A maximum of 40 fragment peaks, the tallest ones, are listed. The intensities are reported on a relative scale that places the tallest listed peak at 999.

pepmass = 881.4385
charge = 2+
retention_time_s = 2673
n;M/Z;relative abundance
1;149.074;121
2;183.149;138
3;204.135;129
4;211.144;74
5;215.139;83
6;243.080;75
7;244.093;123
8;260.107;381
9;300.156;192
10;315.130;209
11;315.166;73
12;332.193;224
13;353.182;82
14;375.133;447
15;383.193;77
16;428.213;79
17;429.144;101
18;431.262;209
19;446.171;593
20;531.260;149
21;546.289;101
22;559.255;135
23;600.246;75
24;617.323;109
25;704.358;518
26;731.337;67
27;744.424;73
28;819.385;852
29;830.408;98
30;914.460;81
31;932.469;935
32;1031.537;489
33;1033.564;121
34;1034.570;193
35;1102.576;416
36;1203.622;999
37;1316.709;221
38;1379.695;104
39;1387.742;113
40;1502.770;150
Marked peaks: 204.135: y2, 215.139: int(IT), 243.080: b2-NH3, 244.093: int(QD), 260.107: b2, 300.156: int(DAI), 315.130: int(QDA), 315.166: y3-NH3, 332.193: y3, 375.133: b3, 428.213: int(QDAI), 429.144: b4-NH3, 431.262: y4, 446.171: b4, 531.260: a5, 546.289: y5, 559.255: b5, 617.323: y6, 704.358: y7, 731.337: b7, 819.385: y8, 830.408: b8, 914.460: y9-H2O, 932.469: y9, 1031.537: y10, 1102.576: y11, 1203.622: y12, 1316.709: y13, 1387.742: y14, 1502.770: y15
Proposed peptide: MQDAITAVIN(deam)SADVQGK
How sure: very strong
Close rivals: n/a
PTMs: deamidation on N10 | Chemical formula: C73H124N20O28S | Precursor mass error: +0.6 ppm | Explained intensity: 89% | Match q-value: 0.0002 | Protein: Allophycocyanin beta chain (apcB, Q01952) | Protein positions: 1-17 | Organism: Synechocystis sp.

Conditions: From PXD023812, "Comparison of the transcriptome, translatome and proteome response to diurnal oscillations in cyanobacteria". In terms of species, the sample is from Synechocystis sp. PCC 6803 substr. GT-I. The sample: strain: PCC 6803 substrain GT-I; material: cells; medium: BG-11; setting: turbidostat photobioreactor, artificial day-night light regime, 7% CO2. Enzyme used for proteolysis: trypsin. Instrument: Q Exactive HF (fragmentation by HCD).